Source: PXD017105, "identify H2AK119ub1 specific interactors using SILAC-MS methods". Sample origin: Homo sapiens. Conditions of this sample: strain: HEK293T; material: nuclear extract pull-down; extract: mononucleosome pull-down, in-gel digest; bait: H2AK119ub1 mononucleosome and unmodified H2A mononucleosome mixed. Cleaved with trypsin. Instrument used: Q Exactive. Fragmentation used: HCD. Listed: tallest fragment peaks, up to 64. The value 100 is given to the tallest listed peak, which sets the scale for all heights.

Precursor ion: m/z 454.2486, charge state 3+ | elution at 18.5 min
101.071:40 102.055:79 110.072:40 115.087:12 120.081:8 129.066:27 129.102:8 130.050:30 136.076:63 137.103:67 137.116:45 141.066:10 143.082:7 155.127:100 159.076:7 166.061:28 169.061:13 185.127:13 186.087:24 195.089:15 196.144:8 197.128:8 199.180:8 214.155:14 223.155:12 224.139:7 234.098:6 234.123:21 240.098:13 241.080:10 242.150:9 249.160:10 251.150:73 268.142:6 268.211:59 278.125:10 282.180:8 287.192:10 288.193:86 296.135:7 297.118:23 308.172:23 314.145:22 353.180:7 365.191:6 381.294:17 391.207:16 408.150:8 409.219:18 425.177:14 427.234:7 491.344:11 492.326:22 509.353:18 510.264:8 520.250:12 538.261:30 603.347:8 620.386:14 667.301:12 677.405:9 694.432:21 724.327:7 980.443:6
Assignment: IHGTEEGQQILK[Label:13C(6)15N(2)], 99%
Molecular formula: C52[13C]6H97N15[15N]2O20
Mass error: +0.1 ppm
Share of listed intensity explained: 55%
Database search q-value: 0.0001
Protein's organism: Homo sapiens
Order taken from the database: I1-H2
Annotated peaks: 101.071 [imm. Q], 102.055 [imm. E], 110.072 [imm. H], 137.116 [y1-18], 155.127 [y1], 223.155 [a2], 251.150 [b2], 268.211 [y2], 278.125 [int(HGT-18)], 296.135 [int(HGT)], 308.172 [b3], 314.145 [int(GQQ)], 381.294 [y3], 391.207 [b4-18], 409.219 [b4], 425.177 [int(HGTE)], 491.344 [y4-18], 492.326 [y4-17], 509.353 [y4], 510.264 [a5], 520.250 [b5-18], 538.261 [b5], 620.386 [y5-17], 667.301 [b6], 677.405 [y6-17], 694.432 [y6], 724.327 [b7], 980.443 [b9]